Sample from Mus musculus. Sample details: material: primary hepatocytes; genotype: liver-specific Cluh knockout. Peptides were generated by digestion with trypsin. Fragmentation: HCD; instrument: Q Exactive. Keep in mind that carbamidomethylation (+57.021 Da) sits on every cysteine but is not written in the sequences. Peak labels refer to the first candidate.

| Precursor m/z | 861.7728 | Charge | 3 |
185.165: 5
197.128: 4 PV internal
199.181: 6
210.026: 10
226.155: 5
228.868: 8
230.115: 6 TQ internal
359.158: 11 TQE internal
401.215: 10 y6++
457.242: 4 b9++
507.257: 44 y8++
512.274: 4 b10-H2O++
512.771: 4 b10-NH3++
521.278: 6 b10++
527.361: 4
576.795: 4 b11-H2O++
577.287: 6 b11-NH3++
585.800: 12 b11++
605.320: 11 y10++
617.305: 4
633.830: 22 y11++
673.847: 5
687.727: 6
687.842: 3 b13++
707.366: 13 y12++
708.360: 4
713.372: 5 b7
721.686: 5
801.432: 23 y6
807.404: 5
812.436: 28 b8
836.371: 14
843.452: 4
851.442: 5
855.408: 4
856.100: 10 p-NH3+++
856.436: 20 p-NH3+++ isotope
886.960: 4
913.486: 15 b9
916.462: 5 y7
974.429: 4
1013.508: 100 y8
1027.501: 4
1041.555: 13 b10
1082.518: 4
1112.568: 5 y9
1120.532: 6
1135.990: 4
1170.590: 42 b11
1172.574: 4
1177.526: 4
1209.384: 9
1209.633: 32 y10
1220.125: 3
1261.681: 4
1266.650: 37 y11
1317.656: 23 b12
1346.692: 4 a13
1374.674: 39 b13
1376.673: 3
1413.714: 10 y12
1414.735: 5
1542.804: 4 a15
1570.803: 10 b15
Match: ANSVRNAVTQEFGPVPDTARYYK 99%
Modified residues: none
Chemical formula: C114H175N33O36
Calculated monoisotopic mass: 2582.2877 Da
Precursor error: +3.4 ppm
Explained intensity: 79%
Organism: Mus musculus
Neutral mass: 2582.297 Da
Order not shown by the fragments: A1-A7, T18-K23